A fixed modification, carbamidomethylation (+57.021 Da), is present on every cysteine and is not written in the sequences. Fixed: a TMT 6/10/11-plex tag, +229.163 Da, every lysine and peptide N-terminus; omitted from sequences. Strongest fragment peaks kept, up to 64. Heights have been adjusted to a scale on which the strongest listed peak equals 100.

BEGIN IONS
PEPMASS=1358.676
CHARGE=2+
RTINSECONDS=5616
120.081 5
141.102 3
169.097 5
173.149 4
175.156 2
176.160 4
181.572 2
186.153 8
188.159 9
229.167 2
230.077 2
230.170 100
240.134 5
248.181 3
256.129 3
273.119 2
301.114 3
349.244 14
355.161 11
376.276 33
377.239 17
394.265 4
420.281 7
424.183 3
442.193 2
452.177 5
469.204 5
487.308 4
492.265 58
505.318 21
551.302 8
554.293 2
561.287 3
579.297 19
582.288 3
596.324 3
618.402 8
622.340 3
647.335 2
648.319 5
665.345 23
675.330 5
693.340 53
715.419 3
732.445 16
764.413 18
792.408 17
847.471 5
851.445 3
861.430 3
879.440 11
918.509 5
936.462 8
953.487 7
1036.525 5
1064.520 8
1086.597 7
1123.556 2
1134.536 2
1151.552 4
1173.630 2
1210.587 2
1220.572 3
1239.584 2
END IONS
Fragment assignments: y(1) +K 376.276 | y(2) +E 505.318 | y(3) +I 618.402 | y(4) +N 732.445 | y(5) +D 847.471 | y(6) +A 918.509 | y(8) +PA 1086.597 | y(9) +S 1173.630 | b(1) +F 377.239 | b(2) +D 492.265 | b(3) +S 579.297 | b(4) +N 693.340 | b(5) +V 792.408 | b(6) +S 879.440 | b(7) +G 936.462 | b(8) +Q 1064.520 | b(9) +S 1151.552 | y(2)-H2O 487.308 | y(4)-NH3 715.419 | b(3)-H2O 561.287 | b(4)-H2O 675.330 | b(6)-H2O 861.430 | b(9)-NH3 1134.536 | b(10)-H2O 1220.572 | a(1) 349.244 | a(3) 551.302 | a(4) 665.345 | a(5) 764.413 | a(6) 851.445 | a(8) 1036.525 | a(9) 1123.556 | PA-CO internal 141.102 | PA internal 169.097 | DN internal 230.077 | PAA internal 240.134 | SPA internal 256.129 | SGQ internal 273.119 | ADN internal 301.114 | PAAD internal 355.161 | PAADN internal 469.204 | PAADNI internal 582.288 | imm F 120.081 | intact tag 230.170
Interpretation: FDSNVSGQSSFGTSPAADNIEK
Certainty: 99%
Competing matches: none in contention
Modified residues: only the fixed ones
Calculated monoisotopic mass: 2715.3393 Da
Matched intensity: 87%
Bonds covered: 17 of 21
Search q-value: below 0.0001
Protein match: OCIA domain-containing protein 1 (Ociad1, Q9CRD0)
Observed mass: 2715.337 Da
Residues whose order the peaks leave open: S10-T13, P15-A16

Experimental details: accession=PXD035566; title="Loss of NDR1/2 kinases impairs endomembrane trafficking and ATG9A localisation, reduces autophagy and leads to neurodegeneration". Species sampled: Mus musculus. Conditions of this sample: strain: C57BL/6J background; material: hippocampus; time: postnatal day 20; extract: total proteome (phospho-enrichment flow-through), high-pH reversed-phase fraction; tmt mix: 5 control and 5 Ndr1/2 double knockout hippocampi; fraction: high-pH fraction 4. Peptides were produced with trypsin as the protease. MS2 spectra: HCD, acquired on Orbitrap Eclipse.